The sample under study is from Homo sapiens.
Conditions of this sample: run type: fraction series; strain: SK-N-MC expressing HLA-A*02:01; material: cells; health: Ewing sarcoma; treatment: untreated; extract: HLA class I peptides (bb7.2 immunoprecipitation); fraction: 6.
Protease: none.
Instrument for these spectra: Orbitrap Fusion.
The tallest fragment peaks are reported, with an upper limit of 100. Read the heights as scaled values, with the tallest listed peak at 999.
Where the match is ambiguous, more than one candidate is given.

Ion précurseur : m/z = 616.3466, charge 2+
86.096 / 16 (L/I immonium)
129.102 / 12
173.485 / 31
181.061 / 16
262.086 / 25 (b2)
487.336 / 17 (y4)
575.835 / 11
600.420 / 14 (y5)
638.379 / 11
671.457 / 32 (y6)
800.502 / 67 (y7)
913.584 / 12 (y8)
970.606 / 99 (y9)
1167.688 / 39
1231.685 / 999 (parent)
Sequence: NM[+15.9949]GLEAIIRKA
Probability: 99%
Elemental formula: C52H94N16O16S | Precursor mass error: +2.6 ppm | Intensity explained: 91% | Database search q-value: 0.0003